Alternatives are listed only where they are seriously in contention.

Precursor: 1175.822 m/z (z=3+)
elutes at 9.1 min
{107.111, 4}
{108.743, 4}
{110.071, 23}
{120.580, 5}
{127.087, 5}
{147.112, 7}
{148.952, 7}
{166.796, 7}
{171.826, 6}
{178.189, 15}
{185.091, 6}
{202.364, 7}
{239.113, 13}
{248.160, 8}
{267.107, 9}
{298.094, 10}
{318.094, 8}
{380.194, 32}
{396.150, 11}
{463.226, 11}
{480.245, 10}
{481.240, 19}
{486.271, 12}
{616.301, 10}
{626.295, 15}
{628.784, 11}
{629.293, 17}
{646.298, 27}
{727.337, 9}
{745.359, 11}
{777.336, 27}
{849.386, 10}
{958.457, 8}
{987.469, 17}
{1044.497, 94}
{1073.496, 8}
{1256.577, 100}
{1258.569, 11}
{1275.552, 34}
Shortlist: {"IEHTYTGGVDSDLGEAM(ox)SDC(cam)DPDGPLMC(cam)HTTK": 0.90}
PTMs: oxidation on M17, carbamidomethylation on C20 and carbamidomethylation on C28 | Molecular formula: C143H221N39O57S4 | Monoisotopic mass: 3524.4476 Da | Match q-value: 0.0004 | Residues whose order the peaks leave open: I1-H3, Y5-T6, G7-V9, S11-D12, L13-D21, P22-D23, P25-L26, H29-T30
Peaks accounted for: 147.11 is y1 +K, 248.16 is y2 +T, 486.27 is y4 +HT, 646.30 is y5 +C(cam), 777.34 is y6 +M, 987.47 is y8 +PL, 1044.50 is y9 +G, 1256.58 is y11 +PD, 628.78 is y11++, 380.19 is b3 +IEH, 481.24 is b4 +T, 745.36 is b6 +YT, 958.46 is b9 +GGV, 1073.50 is b10 +D, 1275.55 is b12 +SD, 463.23 is b4-H2O, 626.30 is b5-H2O, 727.34 is b6-H2O, 239.11 is HT internal, 267.11 is EH internal, 318.09 is DSD internal, 480.25 is PDGPL internal, 110.07 is imm H

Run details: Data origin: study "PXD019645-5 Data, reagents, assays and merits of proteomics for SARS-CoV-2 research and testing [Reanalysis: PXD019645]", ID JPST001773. Deep-scale proteomes of cell line models used in SARS-CoV-2 research (Calu-3, Caco-2, ACE2-transfected A549, Vero E6) and proteome changes upon viral infection of Vero E6 cells, reanalysed here. Cleaved with trypsin. Tandem mass spectra were obtained on Orbitrap Fusion Lumos.